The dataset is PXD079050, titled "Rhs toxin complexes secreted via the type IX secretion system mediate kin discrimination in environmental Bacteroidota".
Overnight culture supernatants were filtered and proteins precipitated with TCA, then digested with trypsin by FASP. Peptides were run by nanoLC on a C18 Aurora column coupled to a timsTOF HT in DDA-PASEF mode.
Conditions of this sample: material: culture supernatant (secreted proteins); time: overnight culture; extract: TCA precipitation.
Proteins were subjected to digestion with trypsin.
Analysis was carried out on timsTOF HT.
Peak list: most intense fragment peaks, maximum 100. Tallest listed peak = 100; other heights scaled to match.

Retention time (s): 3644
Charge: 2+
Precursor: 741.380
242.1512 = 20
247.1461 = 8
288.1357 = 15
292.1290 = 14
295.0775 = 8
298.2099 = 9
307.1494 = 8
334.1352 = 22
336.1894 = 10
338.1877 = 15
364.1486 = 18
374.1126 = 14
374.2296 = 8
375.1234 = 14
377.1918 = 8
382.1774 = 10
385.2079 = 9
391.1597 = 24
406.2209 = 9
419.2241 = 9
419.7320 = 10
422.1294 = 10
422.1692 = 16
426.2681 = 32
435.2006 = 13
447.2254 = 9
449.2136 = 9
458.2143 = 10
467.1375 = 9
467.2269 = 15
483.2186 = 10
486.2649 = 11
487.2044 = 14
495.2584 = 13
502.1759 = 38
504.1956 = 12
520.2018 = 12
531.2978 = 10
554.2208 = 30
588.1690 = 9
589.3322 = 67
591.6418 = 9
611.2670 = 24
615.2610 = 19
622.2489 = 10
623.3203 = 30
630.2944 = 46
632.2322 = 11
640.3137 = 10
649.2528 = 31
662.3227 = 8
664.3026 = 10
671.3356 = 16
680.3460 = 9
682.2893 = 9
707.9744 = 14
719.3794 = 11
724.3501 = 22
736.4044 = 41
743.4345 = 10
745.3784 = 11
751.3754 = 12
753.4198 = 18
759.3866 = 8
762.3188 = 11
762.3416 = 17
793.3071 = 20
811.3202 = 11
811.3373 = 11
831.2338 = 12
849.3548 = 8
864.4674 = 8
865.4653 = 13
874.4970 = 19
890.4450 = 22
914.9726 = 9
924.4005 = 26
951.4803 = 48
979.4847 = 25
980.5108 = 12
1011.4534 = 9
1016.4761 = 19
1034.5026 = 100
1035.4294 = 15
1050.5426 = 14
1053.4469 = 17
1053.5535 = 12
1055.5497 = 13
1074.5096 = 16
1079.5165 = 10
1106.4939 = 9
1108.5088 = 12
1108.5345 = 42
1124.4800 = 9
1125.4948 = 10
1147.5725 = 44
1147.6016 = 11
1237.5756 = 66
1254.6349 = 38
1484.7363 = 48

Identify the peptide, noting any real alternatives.
AIIQYFQDEELI
Confidence in the match: 99%

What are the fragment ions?
  298.21 b3
  374.23 y3
  426.27 b4
  589.33 b5
  719.38 b6-NH3
  736.40 b6
  864.47 b7
  979.48 b8
  1108.53 b9
  1237.58 b10

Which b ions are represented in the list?
b3, b4, b5, b6, b7, b8, b9 and b10.